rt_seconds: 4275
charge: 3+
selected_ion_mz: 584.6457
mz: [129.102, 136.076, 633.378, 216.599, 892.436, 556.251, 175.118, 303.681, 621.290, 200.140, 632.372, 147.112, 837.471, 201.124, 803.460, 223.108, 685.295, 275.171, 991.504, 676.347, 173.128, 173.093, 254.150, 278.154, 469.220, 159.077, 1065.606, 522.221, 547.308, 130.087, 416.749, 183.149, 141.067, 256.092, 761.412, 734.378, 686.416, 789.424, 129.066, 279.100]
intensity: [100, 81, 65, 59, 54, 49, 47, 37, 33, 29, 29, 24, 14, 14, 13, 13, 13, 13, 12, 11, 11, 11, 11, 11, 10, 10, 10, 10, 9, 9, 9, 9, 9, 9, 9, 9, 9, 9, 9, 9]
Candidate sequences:
1. KFDKEIVGTLVDEMK | 99%
PTMs: none; Formula: C78H130N18O25S; Calculated mass: 1750.9175 Da; Bond coverage: 7 of 14; Measured neutral mass: 1750.915 Da; Order taken from the database: K1-I6, G8-T9, D12-E13
Annotation: y1-H2O 129.102, y1-NH3 130.087, y1 147.112, y2 278.154, y4 522.221, y5 621.290, y6 734.378, b6 761.412, y8 892.436, y9 991.504

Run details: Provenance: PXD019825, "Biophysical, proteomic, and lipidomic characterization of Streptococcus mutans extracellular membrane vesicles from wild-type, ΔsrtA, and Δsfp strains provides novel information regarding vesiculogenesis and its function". The sample under study is from Streptococcus mutans serotype C. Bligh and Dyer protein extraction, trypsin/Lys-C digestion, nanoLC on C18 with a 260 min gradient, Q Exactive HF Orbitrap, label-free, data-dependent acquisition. Sample conditions: material: cytoplasmic membrane; medium: Terleckyj defined medium; genotype: wild type. Protein digestion was performed with trypsin. Analysis was carried out on Q Exactive HF.